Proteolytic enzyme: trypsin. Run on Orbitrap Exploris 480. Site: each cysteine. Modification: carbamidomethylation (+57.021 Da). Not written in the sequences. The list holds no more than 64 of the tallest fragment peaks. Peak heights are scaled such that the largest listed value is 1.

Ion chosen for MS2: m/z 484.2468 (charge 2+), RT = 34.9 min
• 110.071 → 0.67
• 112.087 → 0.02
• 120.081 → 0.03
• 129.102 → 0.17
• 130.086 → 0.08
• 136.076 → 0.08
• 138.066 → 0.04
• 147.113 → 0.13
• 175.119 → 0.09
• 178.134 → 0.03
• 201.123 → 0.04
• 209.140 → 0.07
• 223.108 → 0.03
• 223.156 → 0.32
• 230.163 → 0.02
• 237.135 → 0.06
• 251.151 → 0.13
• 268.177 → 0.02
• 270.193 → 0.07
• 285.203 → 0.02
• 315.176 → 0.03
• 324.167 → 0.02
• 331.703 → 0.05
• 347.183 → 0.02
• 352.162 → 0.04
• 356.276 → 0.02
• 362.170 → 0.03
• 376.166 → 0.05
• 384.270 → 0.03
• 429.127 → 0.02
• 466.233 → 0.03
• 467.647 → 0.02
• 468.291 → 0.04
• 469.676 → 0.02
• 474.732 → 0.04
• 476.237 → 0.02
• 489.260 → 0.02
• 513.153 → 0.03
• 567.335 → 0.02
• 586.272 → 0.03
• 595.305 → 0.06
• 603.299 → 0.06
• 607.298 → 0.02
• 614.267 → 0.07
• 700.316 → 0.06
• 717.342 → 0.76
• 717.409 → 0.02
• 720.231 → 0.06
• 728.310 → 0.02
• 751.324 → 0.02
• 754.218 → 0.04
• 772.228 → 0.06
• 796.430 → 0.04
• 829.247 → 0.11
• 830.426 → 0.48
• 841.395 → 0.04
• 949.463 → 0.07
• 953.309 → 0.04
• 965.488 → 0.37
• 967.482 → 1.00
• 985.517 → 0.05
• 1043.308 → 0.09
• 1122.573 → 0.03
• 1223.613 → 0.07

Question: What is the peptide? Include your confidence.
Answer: HINNQWR
Conf.: 99%
Not ruled out: none in contention

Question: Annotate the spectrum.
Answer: 175.12 is y1; 489.26 is y3; 603.30 is y4; 717.34 is y5; 830.43 is y6; 251.15 is b2; 607.30 is b5; 586.27 is y4-NH3; 700.32 is y5-NH3; 347.18 is b3-H2O; 223.16 is a2; 967.48 is p; 110.07 is immonium H; 112.09 is immonium R-NH3

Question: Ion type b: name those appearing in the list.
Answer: b2 and b5.

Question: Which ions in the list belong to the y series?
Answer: y1, y3, y4, y5 and y6.

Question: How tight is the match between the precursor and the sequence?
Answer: With a calculated m/z of 484.2465, the error comes to +0.7 ppm.

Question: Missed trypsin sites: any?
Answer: No, none.